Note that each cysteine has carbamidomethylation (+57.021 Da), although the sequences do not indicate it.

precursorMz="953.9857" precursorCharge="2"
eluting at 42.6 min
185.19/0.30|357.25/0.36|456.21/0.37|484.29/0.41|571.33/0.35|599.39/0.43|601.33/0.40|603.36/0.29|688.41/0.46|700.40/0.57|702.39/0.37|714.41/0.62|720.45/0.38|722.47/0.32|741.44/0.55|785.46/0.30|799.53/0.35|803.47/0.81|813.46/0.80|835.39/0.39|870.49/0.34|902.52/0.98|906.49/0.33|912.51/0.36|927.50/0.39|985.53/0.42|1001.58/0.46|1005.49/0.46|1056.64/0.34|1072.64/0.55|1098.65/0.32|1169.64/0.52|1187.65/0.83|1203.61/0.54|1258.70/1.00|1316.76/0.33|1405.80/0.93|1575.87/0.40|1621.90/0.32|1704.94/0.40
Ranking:
1. LATSEFADAVVDKIDELA - secure
Monoisotopic mass: 1905.9571 Da
Precursor mass error: -0.2 ppm
Observed mass: 1905.957 Da
Residues whose order the peaks leave open: L1-A2, S4-E5, K13-D15, L17-A18
Peaks accounted for:
- b2, 185.19
- b5-18, 484.29
- y6, 688.41
- b7-18, 702.39
- b7, 720.45
- y7-18, 785.46
- y7, 803.47
- b8, 835.39
- y8, 902.52
- b9, 906.49
- y9, 1001.58
- b10, 1005.49
- y10, 1072.64
- y11, 1187.65
- y12, 1258.70
- y13, 1405.80
- b15, 1575.87
- y15, 1621.90
- b16, 1704.94

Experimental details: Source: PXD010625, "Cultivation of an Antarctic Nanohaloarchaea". Sample details: run type: fraction series; organism: Candidatus Nanohaloarchaeum antarcticus with Halorubrum lacusprofundi (enrichment co-culture); material: cells (whole cell protein extract); extract: SDS-PAGE gel slice, in-gel trypsin digest; fraction: gel slice 52-95 kDa. enzyme=trypsin. The instrument in this experiment was Orbitrap Fusion Lumos. Expect fragment mass errors of up to 0.5 m/z.